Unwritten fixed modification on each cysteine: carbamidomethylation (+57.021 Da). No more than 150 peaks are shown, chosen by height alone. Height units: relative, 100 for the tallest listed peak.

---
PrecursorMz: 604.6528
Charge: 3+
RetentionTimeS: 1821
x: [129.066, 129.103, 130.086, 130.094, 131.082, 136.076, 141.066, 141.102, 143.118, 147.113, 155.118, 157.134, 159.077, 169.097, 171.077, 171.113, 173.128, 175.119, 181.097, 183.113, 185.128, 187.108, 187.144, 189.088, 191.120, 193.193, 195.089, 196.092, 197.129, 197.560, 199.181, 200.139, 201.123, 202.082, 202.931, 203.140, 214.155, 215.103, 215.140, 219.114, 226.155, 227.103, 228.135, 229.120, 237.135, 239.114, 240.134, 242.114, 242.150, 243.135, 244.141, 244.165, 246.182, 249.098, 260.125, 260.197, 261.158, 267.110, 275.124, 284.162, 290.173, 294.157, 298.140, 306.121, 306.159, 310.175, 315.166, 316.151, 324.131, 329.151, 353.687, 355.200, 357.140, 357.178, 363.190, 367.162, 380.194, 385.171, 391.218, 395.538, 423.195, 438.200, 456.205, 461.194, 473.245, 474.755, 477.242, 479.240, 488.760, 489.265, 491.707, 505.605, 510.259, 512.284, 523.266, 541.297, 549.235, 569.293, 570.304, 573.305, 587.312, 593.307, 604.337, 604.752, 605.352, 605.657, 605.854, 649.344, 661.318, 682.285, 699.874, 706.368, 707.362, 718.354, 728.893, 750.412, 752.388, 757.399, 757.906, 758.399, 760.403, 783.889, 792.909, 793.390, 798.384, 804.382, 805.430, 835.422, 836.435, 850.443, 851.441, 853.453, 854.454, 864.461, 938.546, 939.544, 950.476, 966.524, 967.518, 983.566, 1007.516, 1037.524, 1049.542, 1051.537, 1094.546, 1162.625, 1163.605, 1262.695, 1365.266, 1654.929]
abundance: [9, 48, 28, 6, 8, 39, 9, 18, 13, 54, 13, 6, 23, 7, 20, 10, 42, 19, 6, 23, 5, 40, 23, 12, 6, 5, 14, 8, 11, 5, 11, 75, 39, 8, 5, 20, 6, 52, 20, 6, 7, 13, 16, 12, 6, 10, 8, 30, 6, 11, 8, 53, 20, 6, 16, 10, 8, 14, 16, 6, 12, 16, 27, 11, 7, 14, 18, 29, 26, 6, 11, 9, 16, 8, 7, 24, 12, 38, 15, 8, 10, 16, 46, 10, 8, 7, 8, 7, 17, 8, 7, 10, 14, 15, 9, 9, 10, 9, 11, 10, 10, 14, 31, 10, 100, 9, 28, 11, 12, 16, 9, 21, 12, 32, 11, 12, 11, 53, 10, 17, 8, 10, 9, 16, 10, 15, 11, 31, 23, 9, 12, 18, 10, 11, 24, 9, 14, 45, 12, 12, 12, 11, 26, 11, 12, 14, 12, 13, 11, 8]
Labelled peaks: 147.113 = y1 +K, 246.182 = y2 +V, 512.284 = y4 +HE, 649.344 = y5 +H, 706.368 = y6 +G, 353.687 = y6(2+), 474.755 = y8(2+) +IE, 1049.542 = y9 +T, 1162.625 = y10 +L, 699.874 = y12(2+) +HV, 792.909 = y14(2+) +EG, 228.135 = b2 +NL, 357.178 = b3 +E, 864.461 = b8, 1163.605 = b11 +IEG, 783.889 = b14(2+) +HHE, 129.103 = y1-H2O, 130.086 = y1-NH3, 573.305 = b11-H2O(2+), 200.139 = a2
Top hit: NLEGHVLTIEGHHEVK
Reliability: 99%
PTMs: none
Cleavages seen: 11 of 15
Measured neutral mass: 1810.937 Da
Peptide ends: one end was not made by the enzyme
Order taken from the database: N1-L2, H5-V6, I9-E10, H13-E14

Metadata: Cleaved with trypsin. Fragmented by HCD.